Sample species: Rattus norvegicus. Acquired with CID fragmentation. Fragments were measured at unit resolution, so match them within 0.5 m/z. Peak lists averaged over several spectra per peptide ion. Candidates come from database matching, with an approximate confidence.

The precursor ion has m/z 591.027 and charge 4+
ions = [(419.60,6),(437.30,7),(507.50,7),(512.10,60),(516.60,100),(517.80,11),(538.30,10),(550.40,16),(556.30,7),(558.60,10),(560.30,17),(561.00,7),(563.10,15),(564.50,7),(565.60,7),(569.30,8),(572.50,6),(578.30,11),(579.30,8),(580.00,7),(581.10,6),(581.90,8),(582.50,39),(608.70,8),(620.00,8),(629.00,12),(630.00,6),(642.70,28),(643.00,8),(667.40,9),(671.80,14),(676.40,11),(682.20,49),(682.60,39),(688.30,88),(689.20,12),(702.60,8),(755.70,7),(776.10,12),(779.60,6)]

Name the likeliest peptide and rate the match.
LWHTSSVFFHSPMHEYAER (prob. 0.99)

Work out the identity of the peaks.
667.40: y5 | 560.30: y9^2 | 629.00: y10^2 | 776.10: y12^2 | 688.30: y17^3 | 437.30: b3 | 779.60: b13^2 | 538.30: y4 or b4

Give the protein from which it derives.
Alanine--glyoxylate aminotransferase 2, mitochondrial (Agxt2, Q64565), residues 132 to 150.

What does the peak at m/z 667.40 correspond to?
Peak m/z 667.40 -> y5: the last 5 residues (EYAER), charge 1+.

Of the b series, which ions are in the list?
b3 and b13.